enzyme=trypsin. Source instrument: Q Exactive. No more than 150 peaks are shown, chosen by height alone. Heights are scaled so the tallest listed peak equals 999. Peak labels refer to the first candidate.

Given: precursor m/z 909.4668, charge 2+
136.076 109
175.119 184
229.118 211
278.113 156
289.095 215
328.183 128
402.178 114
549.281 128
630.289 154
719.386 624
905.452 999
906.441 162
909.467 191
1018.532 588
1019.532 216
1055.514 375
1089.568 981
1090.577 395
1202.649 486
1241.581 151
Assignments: 175.119 (y1), 549.281 (y4), 719.386 (y6), 905.452 (y8), 1018.532 (y9), 1089.568 (y10), 1202.649 (y11), 229.118 (b2), 328.183 (b3), 909.467 (precursor(2+)), 289.095 (C(+57.02)Q internal), 402.178 (C(+57.02)QL internal), 1019.532 (y9 iso1), 1090.577 (y10 iso1)
Proposed peptide: IDVC(+57.02)QLAIADGITIC(+57.02)R (confidence 0.99)
Theoretical neutral mass: 1816.9175 Da; Precursor mass error: +0.8 ppm; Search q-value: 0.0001